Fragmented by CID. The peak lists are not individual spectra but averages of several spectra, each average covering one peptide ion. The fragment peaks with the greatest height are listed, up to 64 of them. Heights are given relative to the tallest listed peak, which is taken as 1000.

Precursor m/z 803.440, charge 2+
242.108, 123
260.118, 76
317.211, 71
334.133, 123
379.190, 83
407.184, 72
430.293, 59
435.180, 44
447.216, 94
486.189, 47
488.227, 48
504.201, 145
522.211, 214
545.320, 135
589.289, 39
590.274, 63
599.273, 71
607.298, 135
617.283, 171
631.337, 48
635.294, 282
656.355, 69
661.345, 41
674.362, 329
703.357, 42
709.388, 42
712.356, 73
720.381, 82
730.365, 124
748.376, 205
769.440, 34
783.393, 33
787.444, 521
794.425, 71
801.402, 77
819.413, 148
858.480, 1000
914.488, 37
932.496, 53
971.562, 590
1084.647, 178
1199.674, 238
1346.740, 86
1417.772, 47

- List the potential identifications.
  STAFDLLALEDLLGK 0.99

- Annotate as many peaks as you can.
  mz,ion
242.108,b3-18
260.118,b3
317.211,y3
334.133,internal-AFD
379.190,a4
407.184,b4
430.293,y4
435.180,internal-TAFD
447.216,internal-AFDL
504.201,b5-18
522.211,b5
545.320,y5
607.298,a6
617.283,b6-18
635.294,b6
656.355,y6-18
674.362,y6
709.388,y13^2
720.381,a7
730.365,b7-18
748.376,b7
769.440,y7-18
787.444,y7
794.425,p-18^2
801.402,b8-18
819.413,b8
858.480,y8
914.488,b9-18
932.496,b9
971.562,y9
1084.647,y10
1199.674,y11
1346.740,y12
1417.772,y13

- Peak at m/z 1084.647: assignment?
  m/z 1084.647 = y10; the last 10 residues (LLALEDLLGK), charge 1+.

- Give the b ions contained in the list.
  b3, b4, b5, b6, b7, b8 and b9.

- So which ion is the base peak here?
  The peak at m/z 858.480 is y8: the last 8 residues (ALEDLLGK), charge 1+.